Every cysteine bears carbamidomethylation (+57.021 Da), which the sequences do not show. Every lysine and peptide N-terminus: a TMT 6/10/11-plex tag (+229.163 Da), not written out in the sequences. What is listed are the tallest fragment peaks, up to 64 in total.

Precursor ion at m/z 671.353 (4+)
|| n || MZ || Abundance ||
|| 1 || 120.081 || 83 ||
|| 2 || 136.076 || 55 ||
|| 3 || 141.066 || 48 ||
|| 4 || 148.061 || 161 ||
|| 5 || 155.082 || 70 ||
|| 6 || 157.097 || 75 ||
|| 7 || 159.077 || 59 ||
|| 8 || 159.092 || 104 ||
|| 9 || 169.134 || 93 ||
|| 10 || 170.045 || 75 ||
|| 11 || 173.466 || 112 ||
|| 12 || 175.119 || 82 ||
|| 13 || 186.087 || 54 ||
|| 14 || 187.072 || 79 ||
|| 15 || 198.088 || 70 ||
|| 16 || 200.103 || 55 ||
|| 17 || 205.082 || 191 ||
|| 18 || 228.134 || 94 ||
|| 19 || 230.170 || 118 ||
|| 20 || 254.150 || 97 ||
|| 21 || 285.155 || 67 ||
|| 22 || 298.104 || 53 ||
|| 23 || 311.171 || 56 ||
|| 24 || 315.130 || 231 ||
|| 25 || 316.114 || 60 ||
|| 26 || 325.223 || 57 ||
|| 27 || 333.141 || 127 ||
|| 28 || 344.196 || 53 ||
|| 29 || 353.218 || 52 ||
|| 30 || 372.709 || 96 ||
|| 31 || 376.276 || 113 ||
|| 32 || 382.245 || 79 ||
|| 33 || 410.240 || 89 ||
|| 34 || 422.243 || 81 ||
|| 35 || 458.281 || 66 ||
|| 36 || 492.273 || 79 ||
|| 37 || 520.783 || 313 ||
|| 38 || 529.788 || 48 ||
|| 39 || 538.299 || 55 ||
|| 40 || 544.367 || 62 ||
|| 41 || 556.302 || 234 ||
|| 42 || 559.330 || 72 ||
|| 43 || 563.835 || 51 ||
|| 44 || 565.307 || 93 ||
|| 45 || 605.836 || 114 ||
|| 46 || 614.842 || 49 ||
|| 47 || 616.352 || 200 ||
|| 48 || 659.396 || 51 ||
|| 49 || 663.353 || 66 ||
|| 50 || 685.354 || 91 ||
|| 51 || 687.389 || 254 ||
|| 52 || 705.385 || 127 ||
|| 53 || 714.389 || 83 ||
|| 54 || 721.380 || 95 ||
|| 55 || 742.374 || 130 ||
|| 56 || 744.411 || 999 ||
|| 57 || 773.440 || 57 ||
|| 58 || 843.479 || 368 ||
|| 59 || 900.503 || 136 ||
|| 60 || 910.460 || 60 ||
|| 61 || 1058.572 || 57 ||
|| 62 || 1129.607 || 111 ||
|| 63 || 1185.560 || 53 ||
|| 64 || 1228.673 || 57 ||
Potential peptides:
#1 EVTGAGVGTGAVQAAQGGTVGPVGVQGE (99%)
Formula: C110[13C]4H189N32[15N]O41
Intensity explained: 60%
From protein: GTP-binding protein (CTHT_0024310, G0S5C4)
Organism: Chaetomium thermophilum
Precursor neutral mass: 2681.383 Da
Residues the ladder does not order: E1-V2, T9-G10, Q13-V20, P22-V25
Peak assignments: {"y1": 148.061, "y2": 205.082, "y3": 333.141, "y7": 685.354, "y8": 742.374, "b2": 458.281, "b3": 559.330, "b4": 616.352, "b5": 687.389, "b6": 744.411, "b7": 843.479, "b8": 900.503, "b10": 1058.572, "b11": 1129.607, "b12": 1228.673, "y2-H2O": 187.072, "y3-H2O": 315.130, "y3-NH3": 316.114, "a5": 659.396, "TG-H2O internal": 141.066, "GP internal": 155.082, "GV internal": 157.097, "TG internal": 159.077, "QG internal": 186.087, "QA internal": 200.103, "VQ internal": 228.134, "VGP internal": 254.150, "GVQ internal": 285.155, "GPVG internal": 311.171, "VGPV internal": 353.218, "PVGVQG internal": 538.299, "intact tag": 230.170}

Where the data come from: The biological material was derived from Thermochaetoides thermophila. Experimental condition: strain: CGMCC 3.17990; material: mycelium; medium: CCM medium; time: 3 days growth; temperature: 30, 50 and 55 °C mixed in one TMT set; fraction: 4. Proteins were digested with trypsin. The instrument in this experiment was Q Exactive Plus; ions were fragmented by HCD.